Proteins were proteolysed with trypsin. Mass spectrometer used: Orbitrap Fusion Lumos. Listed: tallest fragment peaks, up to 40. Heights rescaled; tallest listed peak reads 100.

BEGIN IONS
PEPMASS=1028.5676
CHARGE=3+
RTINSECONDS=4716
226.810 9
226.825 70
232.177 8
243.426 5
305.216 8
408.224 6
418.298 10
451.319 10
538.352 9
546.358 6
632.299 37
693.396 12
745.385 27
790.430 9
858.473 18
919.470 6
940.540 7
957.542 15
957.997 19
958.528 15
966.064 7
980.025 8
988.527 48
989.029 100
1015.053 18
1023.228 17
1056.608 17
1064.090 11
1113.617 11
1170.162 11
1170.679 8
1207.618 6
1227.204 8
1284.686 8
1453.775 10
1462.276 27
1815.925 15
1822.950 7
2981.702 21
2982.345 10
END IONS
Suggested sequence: (+304.21)-LQEDESFTNK(+304.21)NIVVILPSSGER
Reliability: 0.99
PTMs: a TMTpro tag on the N-terminus and a TMTpro tag on K10
Theoretical neutral mass: 3082.6796 Da
Backbone bonds with an ion: 11 of 21
Observed mass: 3082.681 Da
Explained peaks: 632.30: y(6), 745.39: y(7), 858.47: y(8), 957.54: y(9), 1056.61: y(10), 966.06: y(15) 2+, 418.30: b(1), 546.36: b(2), 790.43: b(4), 919.47: b(5), 958.00: b(11) 2+, 1064.09: b(13) 2+, 1113.62: b(14) 2+, 1170.16: b(15) 2+, 305.22: cleaved tag